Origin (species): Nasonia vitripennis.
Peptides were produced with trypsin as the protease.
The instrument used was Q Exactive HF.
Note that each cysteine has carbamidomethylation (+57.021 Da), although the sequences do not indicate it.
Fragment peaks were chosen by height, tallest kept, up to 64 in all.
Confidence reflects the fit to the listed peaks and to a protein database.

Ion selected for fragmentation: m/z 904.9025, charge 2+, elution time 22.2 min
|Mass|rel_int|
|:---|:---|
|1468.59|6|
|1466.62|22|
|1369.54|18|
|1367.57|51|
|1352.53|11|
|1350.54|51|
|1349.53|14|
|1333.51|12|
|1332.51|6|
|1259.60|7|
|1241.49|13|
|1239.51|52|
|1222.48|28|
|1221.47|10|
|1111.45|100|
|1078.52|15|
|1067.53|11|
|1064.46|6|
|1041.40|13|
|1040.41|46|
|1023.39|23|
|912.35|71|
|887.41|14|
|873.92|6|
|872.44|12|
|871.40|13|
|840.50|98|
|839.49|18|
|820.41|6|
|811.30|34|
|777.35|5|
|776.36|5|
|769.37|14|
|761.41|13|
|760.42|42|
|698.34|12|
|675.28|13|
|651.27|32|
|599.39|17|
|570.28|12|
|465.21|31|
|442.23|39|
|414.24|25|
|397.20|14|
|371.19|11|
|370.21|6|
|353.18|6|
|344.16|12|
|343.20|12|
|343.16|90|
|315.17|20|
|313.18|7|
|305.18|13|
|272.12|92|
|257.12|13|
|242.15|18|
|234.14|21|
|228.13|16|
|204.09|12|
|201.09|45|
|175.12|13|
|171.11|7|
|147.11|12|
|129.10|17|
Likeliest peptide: AEAAVQQAQTCGECASK, 99%
Modifications: only the fixed ones | Theoretical neutral mass: 1807.7829 Da | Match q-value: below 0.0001 | Neutral mass: 1807.790 Da | Residues whose order the peaks leave open: A1-E2, G12-E13
Peak annotations: 1111.45 is y10, 272.12 is b3, 343.16 is b4, 912.35 is y8, 1239.51 is y11, 1367.57 is y12, 1350.54 is y12-NH3, 1040.41 is y9, 201.09 is b2, 442.23 is b5, 811.30 is y7, 651.27 is y6, 465.21 is y4, 1222.48 is y11-NH3, 414.24 is a5, 1023.39 is y9-NH3, 1466.62 is y13, 234.14 is y2, 315.17 is a4, 242.15 is AAV internal, 129.10 is y1-H2O, 228.13 is VQ internal, 1349.53 is y12-H2O, 305.18 is y3, 675.28 is y12-H2O++, 257.12 is QQ internal, 147.11 is y1, 570.28 is b6, 698.34 is b7, 371.19 is EAAV internal, 171.11 is AV internal, 370.21 is AAVQ internal